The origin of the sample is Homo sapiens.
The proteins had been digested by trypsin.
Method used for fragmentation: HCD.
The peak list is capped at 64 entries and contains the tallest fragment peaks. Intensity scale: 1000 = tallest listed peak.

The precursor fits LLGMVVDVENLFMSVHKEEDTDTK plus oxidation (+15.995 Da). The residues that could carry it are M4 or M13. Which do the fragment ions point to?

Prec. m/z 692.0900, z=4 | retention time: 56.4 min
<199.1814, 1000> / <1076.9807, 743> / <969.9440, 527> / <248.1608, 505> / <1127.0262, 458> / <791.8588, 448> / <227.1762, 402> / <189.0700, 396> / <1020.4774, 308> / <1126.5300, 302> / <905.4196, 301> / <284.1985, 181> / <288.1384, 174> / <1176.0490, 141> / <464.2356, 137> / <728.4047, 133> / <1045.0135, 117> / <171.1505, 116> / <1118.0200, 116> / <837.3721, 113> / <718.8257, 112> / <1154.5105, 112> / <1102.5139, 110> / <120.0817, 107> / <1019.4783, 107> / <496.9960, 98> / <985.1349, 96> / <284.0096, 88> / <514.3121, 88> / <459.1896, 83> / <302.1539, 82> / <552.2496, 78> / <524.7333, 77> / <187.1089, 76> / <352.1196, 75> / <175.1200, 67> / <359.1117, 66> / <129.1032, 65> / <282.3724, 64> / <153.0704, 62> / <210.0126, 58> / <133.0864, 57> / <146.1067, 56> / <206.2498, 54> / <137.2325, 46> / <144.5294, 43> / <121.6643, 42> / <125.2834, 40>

The answer is M13, corresponding to LLGMVVDVENLFM[+15.9949]SVHKEEDTDTK. Ion evidence (y13++ at 791.8588, y16++ at 969.9440 and y18++ at 1076.9807) fits M13, not M4.

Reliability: firm, 99%
Peaks accounted for: 248.16: y2+ +TK, 464.24: y4+ +TD, 1102.51: y9+, 791.86: y13++, 905.42: y15++ +NL, 969.94: y16++ +E, 1019.48: y17++ +V, 1076.98: y18++ +D, 1126.53: y19++ +V, 1176.05: y20++ +V, 227.18: b2+ +LL, 284.20: b3+ +G, 514.31: b5+ +MV, 728.40: b7+ +VD, 129.10: y1-H2O+, 1118.02: y19-NH3++, 199.18: a2+, 187.11: int(SV), 189.07: int(GM), 288.14: int(GMV), 302.15: int(LGM), 120.08: immonium F, 1127.03: y19++ isotope